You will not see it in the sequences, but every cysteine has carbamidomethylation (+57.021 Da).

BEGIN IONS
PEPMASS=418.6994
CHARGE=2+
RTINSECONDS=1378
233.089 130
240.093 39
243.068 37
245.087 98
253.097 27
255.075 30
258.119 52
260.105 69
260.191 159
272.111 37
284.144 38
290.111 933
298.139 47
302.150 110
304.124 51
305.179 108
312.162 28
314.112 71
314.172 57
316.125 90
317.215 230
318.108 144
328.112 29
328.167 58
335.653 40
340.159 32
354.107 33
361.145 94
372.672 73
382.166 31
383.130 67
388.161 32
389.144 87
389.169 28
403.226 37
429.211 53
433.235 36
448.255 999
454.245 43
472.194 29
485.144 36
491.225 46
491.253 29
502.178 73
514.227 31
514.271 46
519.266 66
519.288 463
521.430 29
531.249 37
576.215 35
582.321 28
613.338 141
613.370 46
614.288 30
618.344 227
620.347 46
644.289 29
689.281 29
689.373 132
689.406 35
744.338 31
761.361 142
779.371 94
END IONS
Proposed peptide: unassigned

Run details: Species of origin: Caulobacter vibrioides NA1000. The sample: strain: NA1000; medium: PYE. Digestion was done with trypsin. Data were collected on timsTOF Pro.